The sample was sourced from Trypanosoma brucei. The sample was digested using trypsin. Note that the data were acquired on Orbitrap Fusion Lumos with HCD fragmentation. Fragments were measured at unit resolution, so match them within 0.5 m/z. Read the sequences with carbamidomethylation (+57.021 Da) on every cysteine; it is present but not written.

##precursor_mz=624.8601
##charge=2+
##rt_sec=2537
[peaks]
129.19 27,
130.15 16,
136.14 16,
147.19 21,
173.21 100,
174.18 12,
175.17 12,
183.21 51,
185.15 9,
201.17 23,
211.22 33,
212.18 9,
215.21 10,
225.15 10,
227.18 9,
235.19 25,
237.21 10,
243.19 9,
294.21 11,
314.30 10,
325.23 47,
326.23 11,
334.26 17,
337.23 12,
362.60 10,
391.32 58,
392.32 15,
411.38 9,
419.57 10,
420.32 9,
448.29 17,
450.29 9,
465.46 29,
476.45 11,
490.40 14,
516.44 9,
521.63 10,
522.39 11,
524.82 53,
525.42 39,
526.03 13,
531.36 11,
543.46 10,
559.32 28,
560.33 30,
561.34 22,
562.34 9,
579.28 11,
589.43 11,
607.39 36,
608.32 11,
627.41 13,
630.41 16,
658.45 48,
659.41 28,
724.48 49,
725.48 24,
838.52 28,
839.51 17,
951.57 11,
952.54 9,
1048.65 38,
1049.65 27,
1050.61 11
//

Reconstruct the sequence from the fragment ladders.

Neutral precursor mass: 1247.706 Da, from m/z 624.8601 at charge 2+.

y ladder, starting at 19.018 for water plus a proton, read from the C-terminus:
y1 147.19: +128.17 = K/Q
y2 294.21: +147.02 = F
y3 391.32: +97.11 = P
y4 490.40: +99.08 = V
y5 627.41: +137.01 = H
y6 724.48: +97.07 = P
y7 838.52: +114.04 = N
y8 951.57: +113.05 = L/I
y9 1048.65: +97.08 = P
Interval from the last y ion to the full peptide (MH+): 200.06 = a gap that could be A + E, or L/I + S, or T + V

From the N-terminus, the b series, with one proton (1.007) as its origin:
b2 201.17: +200.16 = a gap that could be A + E, or L/I + S, or T + V
b4 411.38: +210.21 = a gap that could be L/I + P
b5 525.42: +114.04 = N

Partial sequence: [gap 200.16]PLNPHVPF(K/Q). Read L as L or I.

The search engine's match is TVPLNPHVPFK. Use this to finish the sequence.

Gap 200.16 -> TV (200.116)
Its calculated mass is 1247.703 Da, and the precursor gives 1247.706.

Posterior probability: 0.99
Annotation:
  129.19 y1-H2O
  147.19 y1
  173.21 a2
  183.21 b2-H2O
  201.17 b2
  294.21 y2
  314.30 y5(2+)
  391.32 y3
  392.32 y3 13C
  411.38 b4
  476.45 y8(2+)
  490.40 y4
  524.82 y9(2+)
  525.42 b5
  627.41 y5
  724.48 y6
  725.48 y6 13C
  838.52 y7
  839.51 y7 13C
  951.57 y8
  1048.65 y9
  1049.65 y9 13C